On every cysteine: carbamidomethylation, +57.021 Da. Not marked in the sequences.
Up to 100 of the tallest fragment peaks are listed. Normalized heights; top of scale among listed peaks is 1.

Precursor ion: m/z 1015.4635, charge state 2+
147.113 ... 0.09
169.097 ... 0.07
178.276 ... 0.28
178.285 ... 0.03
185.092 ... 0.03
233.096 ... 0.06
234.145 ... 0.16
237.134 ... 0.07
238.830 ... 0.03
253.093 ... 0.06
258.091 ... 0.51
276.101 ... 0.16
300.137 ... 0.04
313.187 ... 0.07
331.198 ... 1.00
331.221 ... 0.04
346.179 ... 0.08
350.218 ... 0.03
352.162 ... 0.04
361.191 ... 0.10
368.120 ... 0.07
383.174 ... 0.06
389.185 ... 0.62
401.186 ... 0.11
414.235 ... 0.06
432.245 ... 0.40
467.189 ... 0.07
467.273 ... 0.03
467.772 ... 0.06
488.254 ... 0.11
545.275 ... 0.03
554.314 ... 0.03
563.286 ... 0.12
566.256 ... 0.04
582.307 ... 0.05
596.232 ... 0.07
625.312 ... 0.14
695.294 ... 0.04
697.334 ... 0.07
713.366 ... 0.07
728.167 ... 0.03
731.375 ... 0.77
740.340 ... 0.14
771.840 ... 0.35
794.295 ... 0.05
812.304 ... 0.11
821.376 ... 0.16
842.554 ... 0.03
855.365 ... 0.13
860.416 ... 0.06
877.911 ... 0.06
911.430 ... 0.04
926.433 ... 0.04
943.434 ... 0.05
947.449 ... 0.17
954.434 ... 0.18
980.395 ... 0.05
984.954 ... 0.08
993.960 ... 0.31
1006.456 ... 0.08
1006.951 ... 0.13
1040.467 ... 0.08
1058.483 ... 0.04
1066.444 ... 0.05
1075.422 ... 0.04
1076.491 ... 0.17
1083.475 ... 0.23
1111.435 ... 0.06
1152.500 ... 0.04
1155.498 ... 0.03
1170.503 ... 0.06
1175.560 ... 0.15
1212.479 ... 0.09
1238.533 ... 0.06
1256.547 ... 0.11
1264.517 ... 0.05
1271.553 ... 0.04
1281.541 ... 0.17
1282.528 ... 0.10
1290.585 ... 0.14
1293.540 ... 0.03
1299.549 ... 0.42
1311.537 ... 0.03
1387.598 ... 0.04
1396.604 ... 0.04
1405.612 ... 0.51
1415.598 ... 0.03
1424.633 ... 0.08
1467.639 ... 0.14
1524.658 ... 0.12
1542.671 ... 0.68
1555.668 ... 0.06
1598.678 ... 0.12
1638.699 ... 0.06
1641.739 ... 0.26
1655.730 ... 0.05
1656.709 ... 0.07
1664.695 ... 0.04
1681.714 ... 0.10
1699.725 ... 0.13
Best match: [+43.0058]-TMIVHDDVESEPAMTPSK (prob. 85%) or anything else (prob. 15%)
Elemental formula: C84H136N22O32S2; Theoretical neutral mass: 2028.9132 Da; Intensity explained: 79%; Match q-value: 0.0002; Observed mass: 2028.912 Da; Residues whose order the peaks leave open: none
Interpreted peaks: 147.113 y1 | 234.145 y2 | 331.198 y3 | 432.245 y4 | 563.286 y5 | 731.375 y7 | 860.416 y8 | 947.449 y9 | 1076.491 y10 | 1175.560 y11 | 1290.585 y12 | 1405.612 y13 | 1542.671 y14 | 771.840 y14++ | 1641.739 y15 | 821.376 y15++ | 877.911 y16++ | 943.434 y17++ | 276.101 b2 | 389.185 b3 | 488.254 b4 | 625.312 b5 | 740.340 b6 | 855.365 b7 | 954.434 b8 | 1083.475 b9 | 1170.503 b10 | 1299.549 b11 | 1396.604 b12 | 1467.639 b13 | 1598.678 b14 | 1699.725 b15 | 313.187 y3-H2O | 414.235 y4-H2O | 545.275 y5-H2O | 713.366 y7-H2O | 1058.483 y10-H2O | 1387.598 y13-H2O | 1524.658 y14-H2O | 258.091 b2-H2O | 1152.500 b10-H2O | 1281.541 b11-H2O | 1681.714 b15-H2O | 361.191 a3 | 926.433 a8 | 1271.553 a11 | 1006.456 precursor-H2O++ | 1006.951 precursor-NH3++ | 169.097 int PA | 185.092 int PS | 233.096 int MT | 237.134 int VH | 253.093 int HD | 300.137 int PAM | 350.218 int IVH | 352.162 int VHD | 368.120 int HDD | 401.186 int PAMT | 467.189 int VHDD

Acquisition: The study covers Homo sapiens and Mus musculus. Digestion: trypsin. Peptides were fragmented with HCD and the spectra were recorded on Orbitrap Fusion Lumos.